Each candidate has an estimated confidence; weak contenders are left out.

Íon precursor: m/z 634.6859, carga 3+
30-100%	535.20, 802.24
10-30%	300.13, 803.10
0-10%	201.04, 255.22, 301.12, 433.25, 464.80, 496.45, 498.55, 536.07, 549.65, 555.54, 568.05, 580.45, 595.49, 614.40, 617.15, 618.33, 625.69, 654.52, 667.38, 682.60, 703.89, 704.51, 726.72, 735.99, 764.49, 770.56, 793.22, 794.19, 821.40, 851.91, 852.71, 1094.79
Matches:
#1 SLVPVVSKPASGLSFGNSR - 99%
Calculated monoisotopic mass: 1901.0371 Da; Share of listed intensity explained: 64%; Backbone bonds with an ion: 8 of 18; Observed mass: 1901.036 Da
Peak labels: {"201.04": "b2+", "300.13": "b3+", "433.25": "y4+", "496.45": "b5+", "498.55": "y10++", "535.20": "y16+++", "580.45": "y5+", "595.49": "b6+", "667.38": "y6+", "703.89": "y14++", "802.24": "y16++"}

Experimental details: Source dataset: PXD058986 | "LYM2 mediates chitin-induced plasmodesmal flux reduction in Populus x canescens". The sample was obtained from Populus tremula x Populus alba. Experimental condition: strain: INRA 717-1B4; material: leaf; extract: chitin bead affinity pull-down, SDS-PAGE gel slice in-gel tryptic digest. enzyme=trypsin. Note that the instrument was LTQ Orbitrap Velos. Fragment tolerance: 0.5 m/z.